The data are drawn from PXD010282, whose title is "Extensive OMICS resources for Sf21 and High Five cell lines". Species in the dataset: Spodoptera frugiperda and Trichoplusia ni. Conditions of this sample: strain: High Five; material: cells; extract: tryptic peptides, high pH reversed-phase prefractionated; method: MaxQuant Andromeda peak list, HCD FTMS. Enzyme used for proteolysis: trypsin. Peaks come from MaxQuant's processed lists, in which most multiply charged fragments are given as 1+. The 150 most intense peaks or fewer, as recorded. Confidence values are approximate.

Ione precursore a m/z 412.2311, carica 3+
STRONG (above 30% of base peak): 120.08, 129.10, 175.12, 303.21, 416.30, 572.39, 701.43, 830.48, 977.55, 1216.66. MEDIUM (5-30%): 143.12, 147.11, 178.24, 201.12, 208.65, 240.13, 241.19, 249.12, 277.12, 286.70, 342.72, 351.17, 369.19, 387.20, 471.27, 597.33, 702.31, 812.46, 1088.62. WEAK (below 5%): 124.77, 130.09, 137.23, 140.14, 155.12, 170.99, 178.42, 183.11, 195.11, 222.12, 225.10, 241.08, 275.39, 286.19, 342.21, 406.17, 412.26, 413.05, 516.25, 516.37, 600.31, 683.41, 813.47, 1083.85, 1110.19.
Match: EKFEEGVIKR (confidence 99%)
Modified residues: none; Theoretical neutral mass: 1233.6717 Da; Precursor error: -0.2 ppm; Intensity explained: 69%; Backbone bonds with an ion: 7 of 9; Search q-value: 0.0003; Source protein: Aldose reductase-like (LOC113507907, A0A7E5X2H5); Position in protein: 62-71; Species: Trichoplusia ni; Observed mass: 1233.671 Da; Stretches of unproven order: E1-K2, G6-V7
Labelled peaks: 120.08 -> F immonium; 175.12 -> y(1); 208.65 -> y(3)(2+); 240.13 -> b(2)-H2O; 249.12 -> int. FE-CO; 277.12 -> int. FE; 286.19 -> y(2)-NH3; 286.70 -> y(5)(2+); 303.21 -> y(2); 342.21 -> y(6)-H2O(2+); 387.20 -> b(3)-H2O; 416.30 -> y(3); 516.25 -> b(4)-H2O; 572.39 -> y(5); 701.43 -> y(6); 702.31 -> b(6)-H2O; 812.46 -> y(7)-H2O; 813.47 -> y(7)-H2O isotope; 830.48 -> y(7); 977.55 -> y(8); 1088.62 -> y(9)-NH3